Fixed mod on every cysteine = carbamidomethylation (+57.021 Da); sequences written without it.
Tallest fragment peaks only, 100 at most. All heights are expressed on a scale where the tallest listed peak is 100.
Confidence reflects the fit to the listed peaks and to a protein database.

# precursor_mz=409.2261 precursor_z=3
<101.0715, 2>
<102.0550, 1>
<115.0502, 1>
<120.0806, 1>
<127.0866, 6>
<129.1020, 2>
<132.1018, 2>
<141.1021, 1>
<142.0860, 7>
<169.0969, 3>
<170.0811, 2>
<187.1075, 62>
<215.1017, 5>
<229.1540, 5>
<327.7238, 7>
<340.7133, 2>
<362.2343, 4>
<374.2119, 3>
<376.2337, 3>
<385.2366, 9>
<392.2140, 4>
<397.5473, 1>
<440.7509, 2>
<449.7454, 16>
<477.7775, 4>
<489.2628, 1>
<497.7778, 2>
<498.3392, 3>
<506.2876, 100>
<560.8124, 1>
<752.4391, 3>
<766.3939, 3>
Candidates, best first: {"DVGGQDRIRPL": "99%"}
Molecular formula: C51H88N18O17
Precursor mass error: -0.8 ppm
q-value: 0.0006
Source protein: ADP-ribosylation factor 4 (ARF4, P18085)
Residues: 67-77
Fragment ions: 101.0715 -> imm. Q | 115.0502 -> int. GG | 132.1018 -> y1 | 187.1075 -> a2 | 215.1017 -> b2 | 229.1540 -> y2 | 327.7238 -> y5(2+) | 376.2337 -> y6-H2O(2+) | 385.2366 -> y6(2+) | 440.7509 -> y7-NH3(2+) | 477.7775 -> y8(2+) | 497.7778 -> y9-NH3(2+) | 498.3392 -> y4 | 506.2876 -> y9(2+) | 752.4391 -> y6-NH3

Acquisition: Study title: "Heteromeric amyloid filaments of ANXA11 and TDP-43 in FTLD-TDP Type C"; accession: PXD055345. Biological source: Homo sapiens. Sample conditions: material: prefrontal cortex, sarkosyl-insoluble filament extract; clinical group: FTLD-TDP type C; extract: sarkosyl-insoluble, chymotrypsin digest; fraction: 1. Peptides were produced with chymotrypsin as the protease. Spectra from Q Exactive Plus, fragmentation method HCD.